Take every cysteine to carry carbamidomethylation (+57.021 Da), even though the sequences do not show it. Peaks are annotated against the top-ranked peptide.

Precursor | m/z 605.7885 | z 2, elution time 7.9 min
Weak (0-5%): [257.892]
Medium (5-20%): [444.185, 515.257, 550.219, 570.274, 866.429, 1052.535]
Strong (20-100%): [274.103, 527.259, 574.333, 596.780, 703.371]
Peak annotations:
mz,ion
574.333,y5
703.371,y6 +E
866.429,y7 +Y
570.274,y10²⁺ +SDA
274.103,b3 +ASD
596.780,precursor-H2O²⁺
Proposed peptide: ASDAYEAAREK 0.99
PTMs: none
Molecular formula: C50H79N15O20
Explained intensity: 70%
Measured neutral mass: 1209.562 Da
Order not shown by the fragments: S2-D3, A7-K11

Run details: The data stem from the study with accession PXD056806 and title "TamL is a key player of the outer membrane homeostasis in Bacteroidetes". The material is from Flavobacterium johnsoniae. The study asks what the TamA-like lipoprotein TamL does in the Bacteroidota Flavobacterium johnsoniae, using an IPTG-controlled TamL depletion strain. Cells were grown with IPTG (TamL expressed) or without it (TamL depleted), and outer membrane fractions and outer membrane vesicles were compared by label-free proteomics, with lipidomics and pull-downs as further analyses. Sample details: medium: CYE medium. Cleaved with trypsin. Mass spectrometer: timsTOF Pro.